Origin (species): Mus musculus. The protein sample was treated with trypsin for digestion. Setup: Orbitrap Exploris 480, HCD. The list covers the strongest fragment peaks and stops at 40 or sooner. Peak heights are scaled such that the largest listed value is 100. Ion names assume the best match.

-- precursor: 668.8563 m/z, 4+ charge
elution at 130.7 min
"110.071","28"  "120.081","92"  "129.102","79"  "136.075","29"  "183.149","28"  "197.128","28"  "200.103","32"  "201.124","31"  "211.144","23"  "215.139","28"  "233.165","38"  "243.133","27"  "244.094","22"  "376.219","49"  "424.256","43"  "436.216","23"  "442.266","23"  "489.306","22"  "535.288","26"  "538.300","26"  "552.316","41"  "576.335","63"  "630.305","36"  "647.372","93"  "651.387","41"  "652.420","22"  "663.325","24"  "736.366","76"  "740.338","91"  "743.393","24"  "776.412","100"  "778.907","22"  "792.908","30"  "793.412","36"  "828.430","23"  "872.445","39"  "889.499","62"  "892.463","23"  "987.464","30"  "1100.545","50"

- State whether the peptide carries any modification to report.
  No, none.

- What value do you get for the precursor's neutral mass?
  It comes to 2671.396 Da, via (m/z − 1.00728) × 4.

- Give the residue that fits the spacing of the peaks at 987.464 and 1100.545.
  Gap 113.081: leucine or isoleucine (L/I), residue mass 113.084.

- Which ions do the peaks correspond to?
  129.102 is y1-H2O; 200.103 is internal-AQ; 201.124 is y2-NH3; 215.139 is internal-LE-CO; 243.133 is internal-LE; 244.094 is internal-DQ; 376.219 is y4; 489.306 is y5; 576.335 is y6; 630.305 is b6; 647.372 is y7; 736.366 is b13++; 743.393 is b7; 776.412 is y8; 792.908 is b14++; 793.412 is b14++ 13C; 828.430 is b15++; 889.499 is y9; 892.463 is b16++; 987.464 is b9; 1100.545 is b10

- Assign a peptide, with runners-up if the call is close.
  1. KSLEGDLEDLKDQIAQLEASLSAAK	almost certain

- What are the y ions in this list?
  y4, y5, y6, y7, y8 and y9.